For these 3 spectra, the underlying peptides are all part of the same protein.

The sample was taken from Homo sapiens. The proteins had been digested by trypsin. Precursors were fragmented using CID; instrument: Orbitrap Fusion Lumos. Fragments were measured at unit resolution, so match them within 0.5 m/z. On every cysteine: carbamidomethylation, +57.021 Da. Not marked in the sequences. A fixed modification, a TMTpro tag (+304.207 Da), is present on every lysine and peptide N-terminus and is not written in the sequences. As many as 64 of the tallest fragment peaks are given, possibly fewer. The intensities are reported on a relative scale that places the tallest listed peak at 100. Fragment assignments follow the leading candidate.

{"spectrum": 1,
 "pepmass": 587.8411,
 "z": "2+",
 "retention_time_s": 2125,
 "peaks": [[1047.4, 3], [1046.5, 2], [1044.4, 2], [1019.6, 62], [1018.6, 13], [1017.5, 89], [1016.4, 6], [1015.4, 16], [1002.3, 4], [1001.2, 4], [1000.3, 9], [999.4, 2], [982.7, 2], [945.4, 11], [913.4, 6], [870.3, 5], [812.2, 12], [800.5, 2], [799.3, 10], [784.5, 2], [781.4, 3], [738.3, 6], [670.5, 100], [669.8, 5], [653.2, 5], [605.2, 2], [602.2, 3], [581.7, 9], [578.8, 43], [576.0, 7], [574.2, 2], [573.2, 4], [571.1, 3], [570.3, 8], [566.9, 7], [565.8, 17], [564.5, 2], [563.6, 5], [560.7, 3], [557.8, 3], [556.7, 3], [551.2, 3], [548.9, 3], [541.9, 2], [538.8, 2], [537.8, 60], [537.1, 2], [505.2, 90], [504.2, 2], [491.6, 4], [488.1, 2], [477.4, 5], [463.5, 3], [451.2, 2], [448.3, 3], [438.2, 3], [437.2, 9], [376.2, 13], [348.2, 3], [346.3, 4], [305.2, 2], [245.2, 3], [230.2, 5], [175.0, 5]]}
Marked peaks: y_1 = 175.0; y_5 = 573.2; y_6 = 670.5; y_7 = 799.3; b_1 = 376.2; b_2 = 505.2; b_3 = 602.2; b_5 = 812.2; b_6 = 913.4; b_7 = 1000.3; y_6-NH3 = 653.2; y_7-H2O = 781.4; a_1 = 348.2; p-H2O^2 = 578.8; b_7 isotope = 1001.2
Assignment: AEPPLTSR
Est. probability: 99%

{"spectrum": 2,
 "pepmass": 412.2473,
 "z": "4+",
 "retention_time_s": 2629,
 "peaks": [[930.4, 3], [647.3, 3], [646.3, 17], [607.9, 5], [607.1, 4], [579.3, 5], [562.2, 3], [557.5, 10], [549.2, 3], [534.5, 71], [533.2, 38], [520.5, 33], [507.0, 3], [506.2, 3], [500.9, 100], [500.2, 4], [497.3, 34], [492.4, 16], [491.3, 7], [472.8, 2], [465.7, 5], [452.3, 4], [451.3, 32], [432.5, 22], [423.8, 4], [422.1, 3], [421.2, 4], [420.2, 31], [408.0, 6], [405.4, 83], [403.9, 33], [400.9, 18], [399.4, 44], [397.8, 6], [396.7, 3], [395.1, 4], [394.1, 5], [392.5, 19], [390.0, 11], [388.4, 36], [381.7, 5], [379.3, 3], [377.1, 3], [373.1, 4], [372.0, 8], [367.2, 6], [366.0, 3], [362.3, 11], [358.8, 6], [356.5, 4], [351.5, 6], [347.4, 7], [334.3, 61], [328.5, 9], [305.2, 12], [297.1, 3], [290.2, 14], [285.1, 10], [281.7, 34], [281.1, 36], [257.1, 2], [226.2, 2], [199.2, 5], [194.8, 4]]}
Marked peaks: y_1 = 451.3; y_2 = 579.3; y_2^2 = 290.2; y_4^2 = 432.5; y_5^2 = 500.9; y_5^3 = 334.3; y_6^2 = 557.5; y_6^3 = 372.0; b_1 = 420.2; b_2 = 533.2; b_3 = 646.3; b_4^2 = 392.5; b_5 = 930.4; b_5^2 = 465.7; b_6^2 = 534.5; b_7^3 = 399.4; b_1 isotope = 421.2; y_1 isotope = 452.3; b_3 isotope = 647.3
Assignment: DLIHFHQK
Est. probability: 99%

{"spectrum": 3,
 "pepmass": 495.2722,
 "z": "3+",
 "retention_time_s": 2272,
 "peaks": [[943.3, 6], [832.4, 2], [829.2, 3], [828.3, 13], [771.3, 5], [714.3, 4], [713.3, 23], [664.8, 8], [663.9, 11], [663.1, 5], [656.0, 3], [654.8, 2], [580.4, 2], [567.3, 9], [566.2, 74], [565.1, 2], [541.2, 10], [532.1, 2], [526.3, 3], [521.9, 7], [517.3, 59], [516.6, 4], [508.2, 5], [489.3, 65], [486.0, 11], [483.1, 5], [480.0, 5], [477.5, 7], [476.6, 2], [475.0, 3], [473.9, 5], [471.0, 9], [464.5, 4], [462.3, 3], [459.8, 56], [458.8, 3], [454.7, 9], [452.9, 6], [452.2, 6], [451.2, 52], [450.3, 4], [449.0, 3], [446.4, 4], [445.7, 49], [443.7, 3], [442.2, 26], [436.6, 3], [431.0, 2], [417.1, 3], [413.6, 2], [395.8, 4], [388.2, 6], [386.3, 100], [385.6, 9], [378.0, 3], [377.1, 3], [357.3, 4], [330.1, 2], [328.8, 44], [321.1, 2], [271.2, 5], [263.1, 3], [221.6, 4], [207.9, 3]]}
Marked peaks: y_1 = 451.2; y_2 = 566.2; y_3 = 713.3; y_4 = 828.3; b_1 = 442.2; b_1^2 = 221.6; b_2 = 541.2; b_3^2 = 328.8; b_4 = 771.3; b_4^2 = 386.3; b_5^2 = 459.8; b_6^2 = 517.3; p-H2O^3 = 489.3; y_1 isotope = 452.2; y_2 isotope = 567.3; y_3 isotope = 714.3; y_4 isotope = 829.2
Assignment: HVDDFDK
Est. probability: 99%

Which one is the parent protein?
Coiled-coil domain-containing protein 141 (CCDC141, Q6ZP82).